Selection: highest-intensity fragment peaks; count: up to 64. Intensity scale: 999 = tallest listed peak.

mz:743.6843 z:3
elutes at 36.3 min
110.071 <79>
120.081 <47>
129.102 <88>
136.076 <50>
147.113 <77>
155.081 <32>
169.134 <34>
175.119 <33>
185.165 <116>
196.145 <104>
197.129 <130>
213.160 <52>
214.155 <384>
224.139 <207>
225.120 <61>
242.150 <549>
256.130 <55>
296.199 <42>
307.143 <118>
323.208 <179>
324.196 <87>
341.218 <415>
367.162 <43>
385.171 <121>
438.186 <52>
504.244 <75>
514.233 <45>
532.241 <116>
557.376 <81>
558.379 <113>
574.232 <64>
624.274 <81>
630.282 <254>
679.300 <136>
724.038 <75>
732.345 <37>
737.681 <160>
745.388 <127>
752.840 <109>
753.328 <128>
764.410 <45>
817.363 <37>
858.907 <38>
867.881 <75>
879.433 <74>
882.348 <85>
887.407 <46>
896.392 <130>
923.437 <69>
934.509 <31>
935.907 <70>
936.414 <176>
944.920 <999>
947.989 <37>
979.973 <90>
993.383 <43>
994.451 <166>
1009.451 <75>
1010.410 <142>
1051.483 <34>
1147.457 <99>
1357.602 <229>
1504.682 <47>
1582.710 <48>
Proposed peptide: QLVPGTEFPLHQENSNMC[+57.0215]K (confident, 99%)
Modified residues: carbamidomethylation on C18; Chemical formula: C95H149N27O31S2; Monoisotopic mass: 2228.0354 Da; Share of listed intensity explained: 79%; Measured neutral mass: 2228.031 Da
Fragment annotation:
110.071 <79> (imm. H)
120.081 <47> (imm. F)
129.102 <88> (y1-H2O)
136.076 <50> (unassigned)
147.113 <77> (y1)
155.081 <32> (PG internal)
169.134 <34> (VP-CO internal)
175.119 <33> (unassigned)
185.165 <116> (LV-CO internal)
196.145 <104> (unassigned)
197.129 <130> (VP internal)
213.160 <52> (LV internal)
214.155 <384> (a2)
224.139 <207> (b2-H2O)
225.120 <61> (b2-NH3)
242.150 <549> (b2)
256.130 <55> (PGT internal)
296.199 <42> (unassigned)
307.143 <118> (y2)
323.208 <179> (b3-H2O)
324.196 <87> (b3-NH3)
341.218 <415> (b3)
367.162 <43> (unassigned)
385.171 <121> (PGTE internal)
438.186 <52> (y3)
504.244 <75> (unassigned)
514.233 <45> (unassigned)
532.241 <116> (PGTEF internal)
557.376 <81> (unassigned)
558.379 <113> (unassigned)
574.232 <64> (y9++)
624.274 <81> (unassigned)
630.282 <254> (y16+++)
679.300 <136> (y11++)
724.038 <75> (unassigned)
732.345 <37> (unassigned)
737.681 <160> (p-H2O+++)
745.388 <127> (unassigned)
752.840 <109> (y12++)
753.328 <128> (unassigned)
764.410 <45> (unassigned)
817.363 <37> (y13++)
858.907 <38> (unassigned)
867.881 <75> (y14++)
879.433 <74> (unassigned)
882.348 <85> (y7)
887.407 <46> (unassigned)
896.392 <130> (y15++)
923.437 <69> (unassigned)
934.509 <31> (unassigned)
935.907 <70> (y16-H2O++)
936.414 <176> (y16-NH3++)
944.920 <999> (y16++)
947.989 <37> (unassigned)
979.973 <90> (unassigned)
993.383 <43> (y8-NH3)
994.451 <166> (y17++)
1009.451 <75> (unassigned)
1010.410 <142> (y8)
1051.483 <34> (unassigned)
1147.457 <99> (y9)
1357.602 <229> (y11)
1504.682 <47> (y12)
1582.710 <48> (unassigned)

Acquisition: The sample originates from Scophthalmus maximus. Recorded for this sample: material: liver lipid droplets; time: 48 hours post-injection; treatment: PBS injection (control). Digestion: trypsin. The spectra come from Q Exactive HF, and fragmentation was by HCD.